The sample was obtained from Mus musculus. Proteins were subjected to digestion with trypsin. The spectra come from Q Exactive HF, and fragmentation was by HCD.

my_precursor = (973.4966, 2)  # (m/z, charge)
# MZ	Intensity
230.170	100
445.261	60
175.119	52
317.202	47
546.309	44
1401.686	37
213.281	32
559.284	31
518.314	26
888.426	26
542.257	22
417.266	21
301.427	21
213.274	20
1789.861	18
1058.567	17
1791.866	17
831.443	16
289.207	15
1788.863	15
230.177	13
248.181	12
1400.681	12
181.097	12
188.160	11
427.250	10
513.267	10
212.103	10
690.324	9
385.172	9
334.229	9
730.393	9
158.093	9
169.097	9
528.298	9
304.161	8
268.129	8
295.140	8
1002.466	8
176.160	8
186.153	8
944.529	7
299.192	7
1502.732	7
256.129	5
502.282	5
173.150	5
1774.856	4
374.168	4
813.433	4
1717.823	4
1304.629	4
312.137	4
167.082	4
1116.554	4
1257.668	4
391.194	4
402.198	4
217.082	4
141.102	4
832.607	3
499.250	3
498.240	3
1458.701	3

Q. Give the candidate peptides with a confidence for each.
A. (tmt)-SQTPSTLNPTMPASER
Confidence: almost certain
Also possible: nothing close

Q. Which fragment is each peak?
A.
175.119 y1
304.161 y2
391.194 y3
559.284 y5
690.324 y6
888.426 y8
1002.466 y9
1400.681 y13
317.202 b1
445.261 b2
546.309 b3
730.393 b5
831.443 b6
944.529 b7
1058.567 b8
158.093 y1-NH3
374.168 y3-NH3
542.257 y5-NH3
427.250 b2-H2O
528.298 b3-H2O
813.433 b6-H2O
289.207 a1
417.266 a2
518.314 a3
141.102 internal PA-CO
169.097 internal PA
212.103 internal NP
217.082 internal SE
256.129 internal PAS
385.172 internal PASE
498.240 internal PTMPA
513.267 internal PSTLN
230.170 cleaved tag

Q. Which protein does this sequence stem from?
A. Ras/Rap GTPase-activating protein SynGAP (Syngap1, F6SEU4), residues 1135 to 1150.

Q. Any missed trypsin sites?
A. No.

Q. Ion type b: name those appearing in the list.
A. b1, b2, b3, b5, b6, b7 and b8.

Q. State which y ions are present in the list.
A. y1, y2, y3, y5, y6, y8, y9 and y13.